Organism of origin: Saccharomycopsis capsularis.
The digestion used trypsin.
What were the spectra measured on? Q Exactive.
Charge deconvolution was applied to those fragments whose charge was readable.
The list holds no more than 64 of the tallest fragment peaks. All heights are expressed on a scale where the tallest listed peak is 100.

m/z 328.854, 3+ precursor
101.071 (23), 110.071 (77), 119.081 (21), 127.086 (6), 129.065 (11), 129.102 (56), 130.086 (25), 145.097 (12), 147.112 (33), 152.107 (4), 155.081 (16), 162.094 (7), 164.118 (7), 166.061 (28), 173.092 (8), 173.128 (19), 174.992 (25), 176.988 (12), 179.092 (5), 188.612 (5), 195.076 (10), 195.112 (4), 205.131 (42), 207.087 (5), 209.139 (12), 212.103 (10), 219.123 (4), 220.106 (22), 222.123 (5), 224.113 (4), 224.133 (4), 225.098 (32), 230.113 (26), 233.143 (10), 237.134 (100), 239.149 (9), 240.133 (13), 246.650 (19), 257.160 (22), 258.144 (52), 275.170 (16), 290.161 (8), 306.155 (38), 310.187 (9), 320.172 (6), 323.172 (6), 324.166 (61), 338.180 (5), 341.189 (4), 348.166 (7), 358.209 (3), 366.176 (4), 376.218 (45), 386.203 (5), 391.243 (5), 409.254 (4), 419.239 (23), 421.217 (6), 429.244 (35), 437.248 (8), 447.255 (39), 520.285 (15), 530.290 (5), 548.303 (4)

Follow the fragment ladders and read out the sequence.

The precursor has m/z 328.854 and charge 3+, which gives a neutral mass of 983.540 Da.

Start at 19.018 (water plus a proton) and follow the y series from the C-terminus:
y1 147.112: +128.094 = K
y2 275.170: +128.058 = Q
y3 376.218: +101.048 = T
y4 447.255: +71.037 = A
y5 548.303: +101.048 = T
The last y ion falls 436.24 short of MH+, which corresponds to a gap of unknown composition

b ladder from the N-terminus, baseline proton = 1.007:
b2 237.134: +236.127 = possibly H + V (order not shown)
b3 324.166: +87.032 = S
b4 437.248: +113.082 = L/I

These singly charged ions give only part of the sequence: {236.127}SLTATQK. L is written for L/I.

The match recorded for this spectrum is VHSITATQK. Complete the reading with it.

236.127 = VH (calculated 236.127)
Calculated mass 983.540 Da; observed 983.540 Da.

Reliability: confident, 99%
Labelled peaks: y1+ +K = 147.11, y2+ +Q = 275.17, y3+ +T = 376.22, y3++ = 188.61, y4+ +A = 447.26, y4++ = 224.13, y5+ +T = 548.30, b2+ +VH = 237.13, b3+ +S = 324.17, b4+ +I = 437.25, y1-H2O+ = 129.10, y1-NH3+ = 130.09, y2-H2O+ = 257.16, y2-NH3+ = 258.14, y3-H2O+ = 358.21, y4-H2O+ = 429.24, y5-H2O+ = 530.29, b2-H2O+ = 219.12, b3-H2O+ = 306.16, b4-H2O+ = 419.24, b5-H2O+ = 520.29, a2+ = 209.14, a4+ = 409.25, int(TA-CO) = 145.10, int(TA-H2O) = 155.08, int(TA) = 173.09, int(HS-H2O) = 207.09, int(TQ-H2O) = 212.10, int(HS) = 225.10, int(TQ) = 230.11, int(HSI-H2O) = 320.17, int(HSI) = 338.18, Q immonium = 101.07, H immonium = 110.07